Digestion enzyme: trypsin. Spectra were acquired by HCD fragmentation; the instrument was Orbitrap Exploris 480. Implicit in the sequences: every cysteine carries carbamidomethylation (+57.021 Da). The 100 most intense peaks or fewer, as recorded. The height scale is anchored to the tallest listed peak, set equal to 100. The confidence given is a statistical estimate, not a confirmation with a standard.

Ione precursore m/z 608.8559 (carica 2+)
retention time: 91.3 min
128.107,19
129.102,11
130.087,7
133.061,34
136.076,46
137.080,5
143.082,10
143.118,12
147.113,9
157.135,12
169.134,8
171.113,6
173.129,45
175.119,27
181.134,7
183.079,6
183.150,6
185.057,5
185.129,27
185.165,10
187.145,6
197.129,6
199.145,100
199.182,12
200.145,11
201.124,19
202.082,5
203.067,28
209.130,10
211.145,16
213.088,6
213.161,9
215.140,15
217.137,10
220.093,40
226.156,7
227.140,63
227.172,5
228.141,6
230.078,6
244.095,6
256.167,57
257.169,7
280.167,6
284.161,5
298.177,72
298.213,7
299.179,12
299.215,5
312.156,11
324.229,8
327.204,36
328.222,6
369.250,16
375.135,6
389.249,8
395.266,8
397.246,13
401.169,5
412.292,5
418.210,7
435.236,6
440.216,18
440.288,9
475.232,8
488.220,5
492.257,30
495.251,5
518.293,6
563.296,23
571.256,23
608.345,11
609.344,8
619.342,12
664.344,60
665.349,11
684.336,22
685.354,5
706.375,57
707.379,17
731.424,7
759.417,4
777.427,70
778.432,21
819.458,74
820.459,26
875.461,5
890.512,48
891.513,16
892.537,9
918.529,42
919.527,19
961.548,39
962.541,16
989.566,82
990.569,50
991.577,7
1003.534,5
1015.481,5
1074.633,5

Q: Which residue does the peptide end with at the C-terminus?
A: Arginine, i.e. R.

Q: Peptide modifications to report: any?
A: The answer is no.

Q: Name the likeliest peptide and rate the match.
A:
1. AALALLTAGPYR (prob. 0.99)

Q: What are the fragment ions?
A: 136.076 immonium Y; 137.080 immonium Y 13C; 143.082 b2+; 175.119 y1+; 256.167 b3+; 257.169 b3+ 13C; 298.213 internal LAL; 327.204 b4+; 328.222 internal LLT; 369.250 internal ALAL; 412.292 a5+; 418.210 y3-NH3+; 435.236 y3+; 440.288 b5+; 475.232 y4-NH3+; 492.257 y4+; 563.296 y5+; 664.344 y6+; 665.349 y6+ 13C; 759.417 y7-H2O+; 777.427 y7+; 778.432 y7+ 13C; 890.512 y8+; 891.513 y8+ 13C; 961.548 y9+; 1074.633 y10+